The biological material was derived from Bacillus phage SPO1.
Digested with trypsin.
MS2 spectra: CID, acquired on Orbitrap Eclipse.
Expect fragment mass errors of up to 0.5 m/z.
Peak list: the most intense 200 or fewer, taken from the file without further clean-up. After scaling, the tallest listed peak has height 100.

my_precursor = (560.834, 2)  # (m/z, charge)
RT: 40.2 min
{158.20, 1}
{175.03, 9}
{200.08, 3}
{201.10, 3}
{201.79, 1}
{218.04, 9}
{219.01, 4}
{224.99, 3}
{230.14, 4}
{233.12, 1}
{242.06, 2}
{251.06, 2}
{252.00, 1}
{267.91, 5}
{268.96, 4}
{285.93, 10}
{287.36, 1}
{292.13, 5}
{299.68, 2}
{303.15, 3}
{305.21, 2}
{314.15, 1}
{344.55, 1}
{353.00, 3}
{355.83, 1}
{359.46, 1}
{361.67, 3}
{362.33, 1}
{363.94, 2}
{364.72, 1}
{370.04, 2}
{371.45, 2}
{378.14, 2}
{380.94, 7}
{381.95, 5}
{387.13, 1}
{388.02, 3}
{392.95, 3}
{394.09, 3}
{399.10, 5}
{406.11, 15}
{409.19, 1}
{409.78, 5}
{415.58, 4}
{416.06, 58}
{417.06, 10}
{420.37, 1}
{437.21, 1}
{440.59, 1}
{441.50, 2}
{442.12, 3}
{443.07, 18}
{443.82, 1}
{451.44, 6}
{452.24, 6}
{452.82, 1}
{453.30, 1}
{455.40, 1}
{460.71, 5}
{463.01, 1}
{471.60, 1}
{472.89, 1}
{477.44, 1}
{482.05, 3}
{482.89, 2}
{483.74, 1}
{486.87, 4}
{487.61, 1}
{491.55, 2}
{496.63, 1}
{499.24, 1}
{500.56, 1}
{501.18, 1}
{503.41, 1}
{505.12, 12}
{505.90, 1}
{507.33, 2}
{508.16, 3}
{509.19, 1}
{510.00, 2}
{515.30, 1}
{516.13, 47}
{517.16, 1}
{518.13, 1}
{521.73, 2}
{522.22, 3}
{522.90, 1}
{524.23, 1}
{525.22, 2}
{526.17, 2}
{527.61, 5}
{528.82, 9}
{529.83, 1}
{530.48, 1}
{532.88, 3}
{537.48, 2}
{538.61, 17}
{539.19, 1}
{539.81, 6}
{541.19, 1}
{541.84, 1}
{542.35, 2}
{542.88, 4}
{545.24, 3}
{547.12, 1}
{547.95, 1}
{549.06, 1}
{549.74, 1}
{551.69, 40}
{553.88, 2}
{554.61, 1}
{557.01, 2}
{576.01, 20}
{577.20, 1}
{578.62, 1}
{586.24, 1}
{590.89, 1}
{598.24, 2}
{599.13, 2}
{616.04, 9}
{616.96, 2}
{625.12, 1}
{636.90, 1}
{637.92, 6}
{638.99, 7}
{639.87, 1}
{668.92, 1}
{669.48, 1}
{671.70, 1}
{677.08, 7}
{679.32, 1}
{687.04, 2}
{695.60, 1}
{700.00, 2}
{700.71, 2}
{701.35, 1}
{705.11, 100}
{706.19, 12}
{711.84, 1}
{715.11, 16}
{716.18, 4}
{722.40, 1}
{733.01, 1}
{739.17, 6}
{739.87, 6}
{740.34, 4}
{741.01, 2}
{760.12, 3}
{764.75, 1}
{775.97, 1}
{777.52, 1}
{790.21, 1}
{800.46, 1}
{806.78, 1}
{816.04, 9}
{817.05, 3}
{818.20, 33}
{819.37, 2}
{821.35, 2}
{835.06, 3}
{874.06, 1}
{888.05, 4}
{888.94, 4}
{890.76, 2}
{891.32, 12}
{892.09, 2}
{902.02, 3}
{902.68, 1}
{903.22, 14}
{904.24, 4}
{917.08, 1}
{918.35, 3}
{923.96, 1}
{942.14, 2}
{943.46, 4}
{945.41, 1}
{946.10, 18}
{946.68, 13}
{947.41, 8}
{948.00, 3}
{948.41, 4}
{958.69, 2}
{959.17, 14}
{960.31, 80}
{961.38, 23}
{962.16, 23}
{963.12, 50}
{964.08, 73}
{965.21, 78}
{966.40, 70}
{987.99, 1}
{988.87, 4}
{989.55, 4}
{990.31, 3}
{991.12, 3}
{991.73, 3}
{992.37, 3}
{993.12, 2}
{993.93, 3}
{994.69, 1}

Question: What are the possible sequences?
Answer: [TMTpro]-TVAELQR
Certainty: very high

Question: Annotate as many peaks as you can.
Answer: 175.03 is y1; 416.06 is y3; 616.04 is y5; 715.11 is y6; 406.11 is b1; 505.12 is b2; 576.01 is b3; 705.11 is b4; 818.20 is b5; 946.10 is b6; 285.93 is y2-NH3; 551.69 is prec-H2O++; 417.06 is y3 isotope; 577.20 is b3 isotope; 616.96 is y5 isotope; 706.19 is b4 isotope; 716.18 is y6 isotope; 819.37 is b5 isotope

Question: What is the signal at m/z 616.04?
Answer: m/z 616.04 is identified as y5, representing the last 5 residues (AELQR), charge 1+.

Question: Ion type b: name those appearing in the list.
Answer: b1, b2, b3, b4, b5 and b6.

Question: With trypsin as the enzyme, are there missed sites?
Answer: Missed cleavages: none.